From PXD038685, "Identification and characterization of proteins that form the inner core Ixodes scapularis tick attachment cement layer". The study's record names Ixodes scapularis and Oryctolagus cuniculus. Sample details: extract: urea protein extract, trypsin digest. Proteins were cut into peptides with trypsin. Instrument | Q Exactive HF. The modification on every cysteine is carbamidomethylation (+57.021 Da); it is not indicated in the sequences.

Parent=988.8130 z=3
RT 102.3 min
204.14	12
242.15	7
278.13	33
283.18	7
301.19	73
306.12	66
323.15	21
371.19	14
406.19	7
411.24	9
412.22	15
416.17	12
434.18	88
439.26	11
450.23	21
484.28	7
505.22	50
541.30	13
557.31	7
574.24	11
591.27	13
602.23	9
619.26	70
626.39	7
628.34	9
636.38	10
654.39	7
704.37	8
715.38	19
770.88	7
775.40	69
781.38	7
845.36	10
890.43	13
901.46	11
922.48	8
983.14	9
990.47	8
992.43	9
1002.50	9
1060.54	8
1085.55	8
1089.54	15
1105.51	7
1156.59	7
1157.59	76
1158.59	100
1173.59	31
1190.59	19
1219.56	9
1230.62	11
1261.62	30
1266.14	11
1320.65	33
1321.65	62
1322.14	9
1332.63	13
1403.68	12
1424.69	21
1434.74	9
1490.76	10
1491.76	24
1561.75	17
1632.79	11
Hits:
1. ANHQ(-nh3)ANPEFLNLAHYATSTWSAQQPGK (confidence 0.50)
2. AN(-nh3)HQANPEFLNLAHYATSTWSAQQPGK (confidence 0.40)
Peak labels (first sequence): 204.14 is y_2, 301.19 is y_3, 557.31 is y_5, 628.34 is y_6, 715.38 is y_7, 901.46 is y_8, 1002.50 is y_9, 1089.54 is y_10, 1190.59 is y_11, 1261.62 is y_12, 1424.69 is y_13, 1561.75 is y_14, 781.38 is y_14²⁺, 1632.79 is y_15, 1060.54 is y_19²⁺, 1173.59 is y_21²⁺, 1230.62 is y_22²⁺, 1266.14 is y_23²⁺, 1321.65 is y_24²⁺, 323.15 is b_3, 434.18 is b_4, 505.22 is b_5, 619.26 is b_6, 845.36 is b_8, 992.43 is b_9, 1105.51 is b_10, 1219.56 is b_11, 1332.63 is b_12, 1403.68 is b_13, 770.88 is b_14²⁺, 283.18 is y_3-H2O, 411.24 is y_4-H2O, 412.22 is y_4-NH3, 306.12 is b_3-NH3, 416.17 is b_4-H2O, 602.23 is b_6-NH3, 406.19 is a_4, 591.27 is a_6, 983.14 is precursor-NH3³⁺